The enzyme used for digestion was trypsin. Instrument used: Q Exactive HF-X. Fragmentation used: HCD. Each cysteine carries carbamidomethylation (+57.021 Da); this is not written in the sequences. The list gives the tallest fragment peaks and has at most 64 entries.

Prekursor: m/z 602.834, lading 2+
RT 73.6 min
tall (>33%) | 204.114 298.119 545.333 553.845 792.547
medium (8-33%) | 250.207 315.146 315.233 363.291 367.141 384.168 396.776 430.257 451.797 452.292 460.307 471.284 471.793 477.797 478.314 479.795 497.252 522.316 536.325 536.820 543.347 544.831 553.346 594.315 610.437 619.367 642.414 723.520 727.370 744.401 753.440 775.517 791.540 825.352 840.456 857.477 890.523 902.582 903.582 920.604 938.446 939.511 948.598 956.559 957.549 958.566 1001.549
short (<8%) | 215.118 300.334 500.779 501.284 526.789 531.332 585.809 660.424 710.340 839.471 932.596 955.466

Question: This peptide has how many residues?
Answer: The peptide has 9 residues.

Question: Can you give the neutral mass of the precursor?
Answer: Take the m/z, subtract 1.00728, multiply what remains by 2, and you get 1203.653 Da.

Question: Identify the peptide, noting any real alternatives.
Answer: WQS[Phospho]LK[Label:2H(4)]DLVK[Label:2H(4)] (very strong, 99%)

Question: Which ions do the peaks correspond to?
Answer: y2 = 250.207; b2-NH3 = 298.119; b2 = 315.146; y3 = 363.291; b3-H3PO4 = 384.168; y7-H3PO4²⁺ = 396.776; y4-H2O = 460.307; y4 = 478.314; b4-H3PO4 = 497.252; y8-NH3²⁺ = 501.284; precursor-H3PO4²⁺ = 553.845; precursor-NH3²⁺ = 594.315; y5 = 610.437; y6 = 723.520; b6-H3PO4 = 744.401; y7-H3PO4 = 792.547; b6-NH3 = 825.352; b7-H3PO4 = 857.477; y7 = 890.523; y8-H3PO4 = 920.604; b7-NH3 = 938.446; b7 = 955.466; b8-H3PO4 = 956.559; y8-NH3 = 1001.549